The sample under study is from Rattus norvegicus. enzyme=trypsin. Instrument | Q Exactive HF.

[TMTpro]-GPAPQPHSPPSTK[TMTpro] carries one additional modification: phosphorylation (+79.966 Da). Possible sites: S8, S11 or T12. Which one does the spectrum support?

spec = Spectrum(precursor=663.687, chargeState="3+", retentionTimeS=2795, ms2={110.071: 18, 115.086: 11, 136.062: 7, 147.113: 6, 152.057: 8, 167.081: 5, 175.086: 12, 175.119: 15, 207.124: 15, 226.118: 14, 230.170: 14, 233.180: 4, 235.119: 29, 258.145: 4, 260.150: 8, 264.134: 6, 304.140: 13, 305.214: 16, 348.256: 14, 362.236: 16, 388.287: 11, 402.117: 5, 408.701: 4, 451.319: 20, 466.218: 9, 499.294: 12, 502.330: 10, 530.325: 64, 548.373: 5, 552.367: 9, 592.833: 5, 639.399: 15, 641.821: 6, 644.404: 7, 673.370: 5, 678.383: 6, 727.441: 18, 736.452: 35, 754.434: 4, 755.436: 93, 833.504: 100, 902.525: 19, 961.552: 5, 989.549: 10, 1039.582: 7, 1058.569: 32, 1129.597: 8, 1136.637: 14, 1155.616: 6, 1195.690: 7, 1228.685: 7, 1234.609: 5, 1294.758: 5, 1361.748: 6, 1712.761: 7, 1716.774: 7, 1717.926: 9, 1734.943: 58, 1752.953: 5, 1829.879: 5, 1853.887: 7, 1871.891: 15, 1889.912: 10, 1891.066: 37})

The observation of y3 at 639.399, y4 at 736.452 and y5 at 833.504 is consistent with S8 and inconsistent with S11. It is S8, and not T12, that fits y3 at 639.399, y4 at 736.452 and y5 at 833.504. S8 is the modified position, so the peptide reads [TMTpro]-GPAPQPHS[Phospho]PPSTK[TMTpro].

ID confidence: 0.99
Fragment annotation: 451.32 -> y1 +K[TMTpro] | 552.37 -> y2 +T | 639.40 -> y3 +S | 736.45 -> y4 +P | 833.50 -> y5 +P | 1234.61 -> y8 +PHS[Phospho] | 362.24 -> b1 +[TMTpro]-G | 530.33 -> b3 +PA | 755.44 -> b5 +PQ | 989.55 -> b7 +PH | 902.53 -> y6-H3PO4 | 1039.58 -> y7-H3PO4 | 1136.64 -> y8-H3PO4 | 1361.75 -> y10-H3PO4 | 1058.57 -> b8-H3PO4 | 1155.62 -> b9-H3PO4 | 502.33 -> a3 | 727.44 -> a5 | 961.55 -> a7 | 207.12 -> internal-PH-CO | 226.12 -> internal-PQ | 235.12 -> internal-PH | 402.12 -> internal-PHS[Phospho] | 110.07 -> imm(H) | 305.21 -> intact tag